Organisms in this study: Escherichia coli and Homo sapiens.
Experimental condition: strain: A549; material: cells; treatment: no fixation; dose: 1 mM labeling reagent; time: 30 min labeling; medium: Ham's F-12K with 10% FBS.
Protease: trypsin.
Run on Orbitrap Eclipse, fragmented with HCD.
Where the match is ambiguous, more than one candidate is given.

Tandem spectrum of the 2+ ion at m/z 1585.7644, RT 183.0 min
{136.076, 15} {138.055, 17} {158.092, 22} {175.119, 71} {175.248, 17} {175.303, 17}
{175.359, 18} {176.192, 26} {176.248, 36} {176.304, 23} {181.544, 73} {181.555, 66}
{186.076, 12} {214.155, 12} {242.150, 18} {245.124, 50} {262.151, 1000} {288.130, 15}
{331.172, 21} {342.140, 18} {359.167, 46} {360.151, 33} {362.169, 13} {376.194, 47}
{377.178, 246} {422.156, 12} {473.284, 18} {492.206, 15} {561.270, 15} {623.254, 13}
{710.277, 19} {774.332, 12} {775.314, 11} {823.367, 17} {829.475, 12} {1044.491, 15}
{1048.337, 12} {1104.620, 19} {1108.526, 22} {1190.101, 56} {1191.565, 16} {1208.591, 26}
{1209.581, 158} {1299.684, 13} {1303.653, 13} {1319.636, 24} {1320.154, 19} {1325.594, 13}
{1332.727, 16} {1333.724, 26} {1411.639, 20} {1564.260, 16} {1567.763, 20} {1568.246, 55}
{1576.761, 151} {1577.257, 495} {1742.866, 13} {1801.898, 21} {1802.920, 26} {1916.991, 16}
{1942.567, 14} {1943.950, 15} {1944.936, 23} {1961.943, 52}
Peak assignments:
136.076,Imm-Y
158.092,y1-NH3
175.119,y1
214.155,a2
242.150,b2
245.124,y2-NH3
262.151,y2
359.167,y3-H2O
360.151,y3-NH3
377.178,y3
422.156,internal YEE
492.206,y4
710.277,y6
774.332,b6-H2O
775.314,b6-NH3
823.367,y7
1044.491,b8-NH3
1108.526,y10
1190.101,y21++
1191.565,y11-H2O
1209.581,y11
1303.653,b10
1411.639,y13
1576.761,prec-H2O++
1577.257,prec-NH3++
1742.866,b14-NH3
1943.950,b16-H2O
1961.943,b16
Best hit: QLYEEEIRELQSQISDTSVVLSMDN[Deamidated]SR
Est. probability: 0.99
Modifications: deamidation on N25
Monoisotopic mass: 3169.5085 Da
Mass error: +1.8 ppm
Explained intensity: 76%
Backbone bonds with an ion: 12 of 26
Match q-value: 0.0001
Protein: Keratin, type II cytoskeletal 8 (KRT8, P05787)
Residues: 226-252
Observed mass: 3169.514 Da